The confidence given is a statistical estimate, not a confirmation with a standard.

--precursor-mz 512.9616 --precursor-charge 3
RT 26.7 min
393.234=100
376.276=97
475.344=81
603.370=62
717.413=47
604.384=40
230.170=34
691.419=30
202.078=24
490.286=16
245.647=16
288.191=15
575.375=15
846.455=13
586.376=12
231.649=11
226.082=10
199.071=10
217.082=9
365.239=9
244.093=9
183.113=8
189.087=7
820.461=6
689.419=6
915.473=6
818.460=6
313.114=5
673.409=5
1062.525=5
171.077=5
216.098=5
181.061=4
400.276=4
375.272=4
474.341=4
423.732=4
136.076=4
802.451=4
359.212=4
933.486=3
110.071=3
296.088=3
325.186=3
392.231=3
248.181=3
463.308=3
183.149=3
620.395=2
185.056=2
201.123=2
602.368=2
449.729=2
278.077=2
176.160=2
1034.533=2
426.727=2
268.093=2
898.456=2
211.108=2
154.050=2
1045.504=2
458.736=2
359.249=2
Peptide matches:
1) (tmt)-YPINESEVK(tmt) (0.99)
Chemical formula: C64[13C]8H115N13[15N]2O21
Monoisotopic mass: 1535.8601 Da
Mass error: +1.9 ppm
Bond coverage: 8 of 8
Measured neutral mass: 1535.863 Da
Stretches of unproven order: none
Ion assignments:
m/z 136.076: imm Y
m/z 189.087: int. ES-CO
m/z 199.071: int. ES-H2O
m/z 216.098: int. NE-CO
m/z 217.082: int. ES
m/z 226.082: int. NE-H2O
m/z 230.170: whole tag
m/z 244.093: int. NE
m/z 325.186: int. PIN
m/z 359.249: y1-NH3
m/z 365.239: a1
m/z 376.276: y1
m/z 393.234: b1
m/z 475.344: y2
m/z 490.286: b2
m/z 575.375: a3
m/z 586.376: y3-H2O
m/z 603.370: b3
m/z 604.384: y3
m/z 673.409: y4-H2O
m/z 689.419: a4
m/z 691.419: y4
m/z 717.413: b4
m/z 802.451: y5-H2O
m/z 818.460: a5
m/z 820.461: y5
m/z 846.455: b5
m/z 915.473: b6-H2O
m/z 933.486: b6
m/z 1034.533: a7
m/z 1045.504: b7-NH3
m/z 1062.525: b7

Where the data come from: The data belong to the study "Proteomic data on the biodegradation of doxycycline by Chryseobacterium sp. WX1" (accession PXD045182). Material from Chryseobacterium sp. P567 was analysed. Sample details: strain: WX1; material: cells; time: 24 h; medium: doxycycline degradation medium. The digest was prepared with trypsin. Instrument and fragmentation method: Orbitrap Exploris 480, HCD.